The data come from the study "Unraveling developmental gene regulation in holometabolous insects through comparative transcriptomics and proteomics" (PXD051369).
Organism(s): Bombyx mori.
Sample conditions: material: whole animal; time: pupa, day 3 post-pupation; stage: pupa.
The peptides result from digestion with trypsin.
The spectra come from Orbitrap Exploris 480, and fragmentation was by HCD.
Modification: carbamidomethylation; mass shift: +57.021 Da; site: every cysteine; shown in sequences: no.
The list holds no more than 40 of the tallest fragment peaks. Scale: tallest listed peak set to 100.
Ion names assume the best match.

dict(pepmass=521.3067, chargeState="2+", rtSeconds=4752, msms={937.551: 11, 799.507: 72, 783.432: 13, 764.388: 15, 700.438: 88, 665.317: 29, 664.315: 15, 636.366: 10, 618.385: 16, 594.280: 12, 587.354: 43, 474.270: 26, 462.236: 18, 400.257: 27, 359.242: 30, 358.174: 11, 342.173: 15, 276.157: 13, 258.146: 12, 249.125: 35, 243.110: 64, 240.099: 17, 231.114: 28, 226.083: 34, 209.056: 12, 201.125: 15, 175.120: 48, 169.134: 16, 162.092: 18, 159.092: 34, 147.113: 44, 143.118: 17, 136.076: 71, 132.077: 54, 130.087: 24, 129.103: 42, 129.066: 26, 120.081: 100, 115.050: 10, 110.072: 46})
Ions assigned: 175.120 (y1) | 359.242 (y3) | 474.270 (y4) | 587.354 (y5) | 700.438 (y6) | 799.507 (y7) | 400.257 (y7^2) | 243.110 (b2) | 226.083 (b2-NH3)
Call: NQVLLDLAR
Certainty: 99%
Runners-up: none in contention
Modifications: none | Calculated mass: 1040.5978 Da | Intensity explained: 35% | Bonds covered: 6 of 8 | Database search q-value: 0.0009